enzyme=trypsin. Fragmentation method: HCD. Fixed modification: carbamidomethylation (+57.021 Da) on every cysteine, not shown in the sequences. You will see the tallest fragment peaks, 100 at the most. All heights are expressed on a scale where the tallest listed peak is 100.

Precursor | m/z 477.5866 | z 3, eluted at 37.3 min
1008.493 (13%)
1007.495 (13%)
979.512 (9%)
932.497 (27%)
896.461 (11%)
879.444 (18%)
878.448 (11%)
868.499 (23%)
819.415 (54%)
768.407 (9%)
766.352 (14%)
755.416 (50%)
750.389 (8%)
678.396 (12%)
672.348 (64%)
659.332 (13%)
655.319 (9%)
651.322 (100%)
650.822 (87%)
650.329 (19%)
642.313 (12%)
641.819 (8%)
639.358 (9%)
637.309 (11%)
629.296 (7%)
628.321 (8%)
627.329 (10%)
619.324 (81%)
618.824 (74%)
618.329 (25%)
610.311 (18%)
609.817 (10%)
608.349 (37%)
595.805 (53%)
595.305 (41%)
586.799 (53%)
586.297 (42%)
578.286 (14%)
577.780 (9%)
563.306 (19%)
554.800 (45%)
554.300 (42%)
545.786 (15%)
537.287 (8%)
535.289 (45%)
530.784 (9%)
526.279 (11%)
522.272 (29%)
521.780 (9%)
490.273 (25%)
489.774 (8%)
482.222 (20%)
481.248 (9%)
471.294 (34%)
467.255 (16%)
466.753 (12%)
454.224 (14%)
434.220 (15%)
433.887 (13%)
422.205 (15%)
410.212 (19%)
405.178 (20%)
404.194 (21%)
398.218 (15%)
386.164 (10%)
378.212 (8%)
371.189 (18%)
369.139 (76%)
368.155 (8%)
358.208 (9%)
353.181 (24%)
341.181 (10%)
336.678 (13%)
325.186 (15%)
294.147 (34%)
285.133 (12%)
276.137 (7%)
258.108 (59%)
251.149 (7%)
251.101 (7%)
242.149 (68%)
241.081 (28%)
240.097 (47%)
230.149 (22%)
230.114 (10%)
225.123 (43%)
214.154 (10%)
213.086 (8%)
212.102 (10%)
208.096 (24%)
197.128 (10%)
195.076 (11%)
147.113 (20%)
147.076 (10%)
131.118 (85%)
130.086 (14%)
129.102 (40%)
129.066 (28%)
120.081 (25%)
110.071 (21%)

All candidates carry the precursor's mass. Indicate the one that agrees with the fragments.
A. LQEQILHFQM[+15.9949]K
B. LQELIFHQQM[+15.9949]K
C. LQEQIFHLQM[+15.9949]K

Answer: C (LQEQIFHLQM[+15.9949]K). The b and y ion matches total 12 for A, 8 for B and 16 for C.

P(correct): 0.99
Fragment assignments:
- y1, 147.113
- y2, 294.147
- y3, 422.205
- y4, 535.289
- y5, 672.348
- y5^2, 336.678
- y6, 819.415
- y6^2, 410.212
- y7, 932.497
- y7^2, 466.753
- y8^2, 530.784
- y9^2, 595.305
- y10^2, 659.332
- b2, 242.149
- b3, 371.189
- b7, 896.461
- y1-18, 129.102
- y1-17, 130.086
- y2-64, 230.149
- y2-18, 276.137
- y3-64, 358.208
- y3-18, 404.194
- y3-17, 405.178
- y4-64, 471.294
- y5-64, 608.349
- y5-17, 655.319
- y6-64, 755.416
- y6-64^2, 378.212
- y7-64, 868.499
- y8-17^2, 522.272
- y9-64^2, 563.306
- y9-18^2, 586.297
- y10-18^2, 650.329
- y10-17^2, 650.822
- b2-17, 225.123
- b3-18, 353.181
- b4-17, 482.222
- b7-18, 878.448
- a2, 214.154
- QEQ-18 internal, 368.155
- QEQ internal, 386.164
- IFH internal, 398.218
- QIFH internal, 526.279
- imm. H, 110.071
- imm. F, 120.081
- y9-18^2 iso1, 586.799
- y9^2 iso1, 595.805
- y10-17^2 iso1, 651.322